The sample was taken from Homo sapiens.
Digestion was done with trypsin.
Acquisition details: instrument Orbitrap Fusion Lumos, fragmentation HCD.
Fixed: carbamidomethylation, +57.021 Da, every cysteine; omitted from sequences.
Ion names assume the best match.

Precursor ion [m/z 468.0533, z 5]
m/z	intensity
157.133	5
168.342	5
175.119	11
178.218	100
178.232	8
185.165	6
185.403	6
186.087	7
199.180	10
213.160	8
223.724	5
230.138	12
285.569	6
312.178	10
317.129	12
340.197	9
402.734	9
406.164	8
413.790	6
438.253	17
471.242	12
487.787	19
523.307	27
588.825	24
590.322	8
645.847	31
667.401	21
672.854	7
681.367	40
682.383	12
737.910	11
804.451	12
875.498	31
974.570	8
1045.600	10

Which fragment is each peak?
175.119 y1 +R | 312.178 y2 +H | 667.401 y4 +K[GG]I | 804.451 y5 +H | 402.734 y5(2+) | 875.498 y6 +A | 438.253 y6(2+) | 974.570 y7 +V | 487.787 y7(2+) | 1045.600 y8 +A | 523.307 y8(2+) | 588.825 y9(2+) +M | 645.847 y10(2+) +N | 681.367 y11(2+) +A | 737.910 y12(2+) +L | 213.160 b2 +LV | 471.242 b4 +EE | 672.854 y11-NH3(2+) | 185.165 a2 | 186.087 AN internal | 317.129 ANM internal | 406.164 EEF internal

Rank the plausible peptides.
LVEEFMLLANMAVAHK[GG]IHR
Confidence: firm

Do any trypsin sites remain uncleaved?
Zero missed sites.

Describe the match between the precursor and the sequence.
Calculated m/z 468.0531 implies an error of +0.3 ppm.

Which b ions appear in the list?
b2 and b4.